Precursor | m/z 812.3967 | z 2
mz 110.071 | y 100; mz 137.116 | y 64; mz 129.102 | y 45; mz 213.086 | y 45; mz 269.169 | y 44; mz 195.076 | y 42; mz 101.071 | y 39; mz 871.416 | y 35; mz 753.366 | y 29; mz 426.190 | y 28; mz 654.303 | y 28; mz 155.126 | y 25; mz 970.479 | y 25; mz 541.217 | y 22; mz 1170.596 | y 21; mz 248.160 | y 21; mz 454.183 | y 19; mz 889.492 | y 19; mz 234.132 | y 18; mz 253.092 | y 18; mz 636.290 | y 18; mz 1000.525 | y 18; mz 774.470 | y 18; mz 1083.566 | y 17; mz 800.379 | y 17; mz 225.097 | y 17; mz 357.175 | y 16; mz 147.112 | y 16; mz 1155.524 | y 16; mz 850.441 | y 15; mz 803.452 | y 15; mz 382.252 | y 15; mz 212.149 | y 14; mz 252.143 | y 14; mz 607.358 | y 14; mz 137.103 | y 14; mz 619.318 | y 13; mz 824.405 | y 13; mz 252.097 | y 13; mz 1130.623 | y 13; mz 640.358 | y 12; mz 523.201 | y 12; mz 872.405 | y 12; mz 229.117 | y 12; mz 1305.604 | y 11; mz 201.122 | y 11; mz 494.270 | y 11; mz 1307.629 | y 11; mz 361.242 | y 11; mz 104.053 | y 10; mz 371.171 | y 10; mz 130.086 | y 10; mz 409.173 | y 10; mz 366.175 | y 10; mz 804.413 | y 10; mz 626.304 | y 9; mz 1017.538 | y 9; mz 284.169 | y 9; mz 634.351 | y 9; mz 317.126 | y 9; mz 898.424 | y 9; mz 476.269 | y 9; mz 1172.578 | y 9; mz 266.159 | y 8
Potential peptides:
#1 MGQHSLVAC(cam)SGNLNK(+8) (near certain, 99%)
Chemical formula: C59[13C]6H110N20[15N]2O22S2
Calculated mass: 1622.7748 Da
Error: +2.5 ppm
Explained intensity: 50%
Bonds covered: 9 of 14
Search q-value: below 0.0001
Protein: Poly [ADP-ribose] polymerase 2 (PARP2, Q9UGN5)
Position in protein: 157-171
Neutral mass: 1622.779 Da
Order not fixed by the main ion series: M1-Q3, C9-N12
Assignments: 155.13 [y1], 269.17 [y2], 382.25 [y3], 800.38 [y7], 871.42 [y8], 970.48 [y9], 1083.57 [y10], 1170.60 [y11], 317.13 [b3], 454.18 [b4], 541.22 [b5], 654.30 [b6], 753.37 [b7], 824.41 [b8], 137.12 [y1-H2O], 252.14 [y2-NH3], 523.20 [b5-H2O], 636.29 [b6-H2O], 426.19 [a4], 626.30 [a6], 101.07 [Q immonium], 104.05 [M immonium], 110.07 [H immonium]

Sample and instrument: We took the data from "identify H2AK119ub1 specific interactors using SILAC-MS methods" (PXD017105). This sample is of Homo sapiens origin. Sample conditions: strain: HEK293T; material: nuclear extract pull-down; extract: mononucleosome pull-down, in-gel digest; bait: H2AK119ub1 mononucleosome and unmodified H2A mononucleosome mixed. Protein cleavage by trypsin. Peptides were fragmented with HCD and the spectra were recorded on Q Exactive.